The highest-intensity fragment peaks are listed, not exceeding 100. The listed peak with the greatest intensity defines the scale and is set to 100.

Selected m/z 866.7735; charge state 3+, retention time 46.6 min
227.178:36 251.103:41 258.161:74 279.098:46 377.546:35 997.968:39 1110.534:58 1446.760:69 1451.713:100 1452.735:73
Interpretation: DYIQATATAVLPMLNYELSDEIK
Probability correct: 60%
Other contenders: something unlisted - 40%
Precursor neutral mass: 2597.299 Da
Marked peaks:
251.103,a2
279.098,b2
1110.534,y9
1451.713,y12

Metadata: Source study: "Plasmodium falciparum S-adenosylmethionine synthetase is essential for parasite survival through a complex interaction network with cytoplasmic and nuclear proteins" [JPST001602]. Conditions of this sample: organism: Plasmodium falciparum; strain: NF54; extract: streptavidin pull-down of biotinylated proteins; method: nanoLC-MS/MS Orbitrap Exploris 480 DDA positive mode. Peptides were generated by digestion with trypsin. Fragment ions were generated by HCD.